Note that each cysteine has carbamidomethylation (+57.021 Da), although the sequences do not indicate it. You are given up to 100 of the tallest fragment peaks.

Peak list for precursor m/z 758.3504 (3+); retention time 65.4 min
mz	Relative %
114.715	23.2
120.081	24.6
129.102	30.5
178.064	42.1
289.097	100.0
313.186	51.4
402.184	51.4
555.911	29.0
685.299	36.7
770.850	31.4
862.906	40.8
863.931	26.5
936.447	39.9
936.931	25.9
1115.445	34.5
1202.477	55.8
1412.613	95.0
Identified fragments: 120.081 immonium F | 129.102 y1-H2O | 289.097 b2 | 313.186 PSK internal | 402.184 b3 | 685.299 y5 | 770.850 y12^2 | 862.906 y14^2 | 936.447 y15^2 | 1115.445 y8 | 1202.477 y9 | 1412.613 y11
What it could be:
#1 CQIFPSKPISWEDQYSCK (confidence 90%)
Chemical formula: C101H149N25O31S2; Monoisotopic mass: 2272.0293 Da; Share of listed intensity explained: 80%; Bond coverage: 8 of 17; Protein match: Protein cereblon (Crbn, Q56AP7); Residues: 208-225; Organism: Rattus norvegicus; Neutral mass: 2272.029 Da

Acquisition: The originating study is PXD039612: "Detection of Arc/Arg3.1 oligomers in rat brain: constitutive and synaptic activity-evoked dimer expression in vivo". Species of origin: Rattus norvegicus. Digestion was done with trypsin. MS/MS on Orbitrap Exploris 480, fragmentation by HCD.